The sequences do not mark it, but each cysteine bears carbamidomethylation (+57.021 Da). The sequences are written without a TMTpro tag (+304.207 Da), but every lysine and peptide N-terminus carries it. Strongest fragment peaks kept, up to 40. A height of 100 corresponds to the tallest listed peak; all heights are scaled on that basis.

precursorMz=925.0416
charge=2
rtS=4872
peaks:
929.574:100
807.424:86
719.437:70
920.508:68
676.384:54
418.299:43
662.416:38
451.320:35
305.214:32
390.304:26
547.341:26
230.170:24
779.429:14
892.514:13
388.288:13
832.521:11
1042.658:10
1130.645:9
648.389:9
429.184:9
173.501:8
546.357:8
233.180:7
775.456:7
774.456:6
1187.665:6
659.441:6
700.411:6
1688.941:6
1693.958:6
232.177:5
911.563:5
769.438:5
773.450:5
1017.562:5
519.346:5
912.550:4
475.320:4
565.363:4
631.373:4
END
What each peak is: 451.32 is y1 +K | 565.36 is y2 +N | 662.42 is y3 +P | 719.44 is y4 +G | 832.52 is y5 +L | 929.57 is y6 +P | 1042.66 is y7 +L | 418.30 is b1 +I | 547.34 is b2 +E | 676.38 is b3 +E | 807.42 is b4 +M | 920.51 is b5 +L | 1017.56 is b6 +P | 1130.65 is b7 +L | 1187.67 is b8 +G | 912.55 is y6-NH3 | 390.30 is a1 | 519.35 is a2 | 648.39 is a3 | 779.43 is a4 | 892.51 is a5 | 305.21 is tag ion
Best match: IEEMLPLGPNK (confidence 99%)
Chemical formula: C71[13C]14H143N15[15N]4O23S
Mass error: +0.6 ppm
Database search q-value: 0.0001
Measured neutral mass: 1848.069 Da
Residues whose order the peaks leave open: none

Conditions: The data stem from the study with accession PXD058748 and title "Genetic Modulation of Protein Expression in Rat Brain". Biological source: Rattus norvegicus. The proteins had been digested by trypsin. MS2 spectra: HCD, acquired on Orbitrap Fusion.